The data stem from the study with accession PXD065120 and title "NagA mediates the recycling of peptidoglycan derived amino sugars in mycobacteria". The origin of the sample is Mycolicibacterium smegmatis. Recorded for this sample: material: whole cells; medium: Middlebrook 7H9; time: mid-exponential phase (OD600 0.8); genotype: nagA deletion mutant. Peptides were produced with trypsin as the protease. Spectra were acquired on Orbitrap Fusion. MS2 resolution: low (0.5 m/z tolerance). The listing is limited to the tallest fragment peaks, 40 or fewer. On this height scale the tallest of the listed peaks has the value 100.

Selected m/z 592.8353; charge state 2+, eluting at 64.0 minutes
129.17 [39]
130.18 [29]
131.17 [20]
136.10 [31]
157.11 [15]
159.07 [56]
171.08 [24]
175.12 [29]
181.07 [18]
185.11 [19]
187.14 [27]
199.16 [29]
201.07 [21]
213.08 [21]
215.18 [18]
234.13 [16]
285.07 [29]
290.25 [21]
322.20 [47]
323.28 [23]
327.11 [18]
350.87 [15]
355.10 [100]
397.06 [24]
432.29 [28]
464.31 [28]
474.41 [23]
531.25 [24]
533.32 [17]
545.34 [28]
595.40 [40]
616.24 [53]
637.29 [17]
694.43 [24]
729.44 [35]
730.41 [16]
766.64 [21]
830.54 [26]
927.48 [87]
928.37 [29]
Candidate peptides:
- SAVPTLAAALDR, 0.99
Modifications: none; Elemental formula: C51H89N15O17; Cleavages seen: 9 of 11; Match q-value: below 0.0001; From protein: Coproporphyrinogen III oxidase (hemY, I7FCD0)
Explained peaks: 355.10 = b4+ | 927.48 = y9+ | 159.07 = b2+ | 616.24 = y6+ | 729.44 = y7+ | 928.37 = y9+ iso1 | 175.12 = y1+ | 545.34 = y5+ | 464.31 = y9++ | 830.54 = y8+ | 474.41 = y4+ | 290.25 = y2+ | 327.11 = a4+ | 730.41 = y7+ iso1 | 157.11 = y1-H2O+